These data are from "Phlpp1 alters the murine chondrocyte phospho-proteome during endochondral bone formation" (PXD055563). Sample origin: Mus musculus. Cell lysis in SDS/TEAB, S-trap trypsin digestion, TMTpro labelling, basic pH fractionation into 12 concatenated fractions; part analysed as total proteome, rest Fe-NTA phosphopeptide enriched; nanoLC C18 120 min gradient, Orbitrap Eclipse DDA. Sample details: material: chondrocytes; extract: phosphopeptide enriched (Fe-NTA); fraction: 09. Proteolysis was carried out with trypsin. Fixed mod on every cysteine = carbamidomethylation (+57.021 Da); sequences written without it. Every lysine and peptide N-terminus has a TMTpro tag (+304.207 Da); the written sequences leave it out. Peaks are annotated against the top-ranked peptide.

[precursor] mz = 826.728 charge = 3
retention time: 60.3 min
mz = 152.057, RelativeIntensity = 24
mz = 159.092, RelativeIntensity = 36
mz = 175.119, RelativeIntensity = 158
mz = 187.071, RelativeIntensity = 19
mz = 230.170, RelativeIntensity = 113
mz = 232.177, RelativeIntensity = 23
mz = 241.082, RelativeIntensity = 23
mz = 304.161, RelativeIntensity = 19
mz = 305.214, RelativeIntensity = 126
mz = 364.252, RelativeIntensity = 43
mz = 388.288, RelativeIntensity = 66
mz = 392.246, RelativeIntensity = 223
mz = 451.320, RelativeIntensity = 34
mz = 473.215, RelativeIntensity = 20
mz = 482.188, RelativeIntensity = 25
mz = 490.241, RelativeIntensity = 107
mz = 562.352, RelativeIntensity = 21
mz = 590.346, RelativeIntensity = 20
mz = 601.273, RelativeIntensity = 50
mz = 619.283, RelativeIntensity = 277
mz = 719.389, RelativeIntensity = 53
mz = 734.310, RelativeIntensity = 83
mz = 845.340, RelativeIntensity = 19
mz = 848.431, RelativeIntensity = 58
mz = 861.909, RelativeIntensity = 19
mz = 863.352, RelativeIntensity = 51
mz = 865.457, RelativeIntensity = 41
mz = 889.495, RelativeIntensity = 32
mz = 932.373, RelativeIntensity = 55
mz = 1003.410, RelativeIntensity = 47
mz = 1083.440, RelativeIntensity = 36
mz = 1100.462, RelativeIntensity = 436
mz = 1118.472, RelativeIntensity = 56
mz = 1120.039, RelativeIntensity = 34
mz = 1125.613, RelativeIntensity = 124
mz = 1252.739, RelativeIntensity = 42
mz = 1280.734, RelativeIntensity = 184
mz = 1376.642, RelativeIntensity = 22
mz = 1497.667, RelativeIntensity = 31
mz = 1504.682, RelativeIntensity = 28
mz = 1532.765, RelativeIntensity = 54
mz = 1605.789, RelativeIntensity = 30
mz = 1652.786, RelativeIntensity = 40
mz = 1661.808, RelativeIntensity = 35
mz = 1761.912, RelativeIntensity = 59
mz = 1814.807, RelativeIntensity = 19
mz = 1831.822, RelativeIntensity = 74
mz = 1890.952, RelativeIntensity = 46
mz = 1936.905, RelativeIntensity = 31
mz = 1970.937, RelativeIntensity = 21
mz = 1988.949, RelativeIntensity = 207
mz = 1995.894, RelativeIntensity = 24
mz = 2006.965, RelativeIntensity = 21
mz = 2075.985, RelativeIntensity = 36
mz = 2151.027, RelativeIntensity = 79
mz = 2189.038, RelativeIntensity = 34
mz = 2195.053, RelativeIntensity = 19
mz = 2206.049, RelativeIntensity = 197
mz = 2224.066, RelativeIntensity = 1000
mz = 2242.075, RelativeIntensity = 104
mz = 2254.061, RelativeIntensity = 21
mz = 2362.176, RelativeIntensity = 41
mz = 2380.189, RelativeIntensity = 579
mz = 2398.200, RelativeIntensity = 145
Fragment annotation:
175.119	y1 +R
304.161	y2 +E
490.241	y3 +W
619.283	y4 +E
734.310	y5 +D
863.352	y6 +E
392.246	b1 +S
590.346	b3 +PT
719.389	b4 +E
848.431	b5 +E
1280.734	b6 +K
1988.949	b12
473.215	y3-NH3
601.273	y4-H2O
845.340	y6-H2O
932.373	y7-H3PO4
1003.410	y8-H3PO4
1100.462	y9-H3PO4
1532.765	y10-H3PO4
1661.808	y11-H3PO4
1761.912	b11-H3PO4
1890.952	b12-H3PO4
1970.937	b12-H2O
364.252	a1
562.352	a3
1252.739	a6
889.495	PTEEK internal
159.092	imm W
305.214	intact tag
Candidate: SPTEEKPAS(+79.97)EDEWER
How sure: confident, 99%
Modifications: phosphorylation on S9 | Molecular formula: C91[13C]14H163N22[15N]4O40P | Cleavages seen: 11 of 14 | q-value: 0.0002 | Order not fixed by the main ion series: P2-T3, P7-S9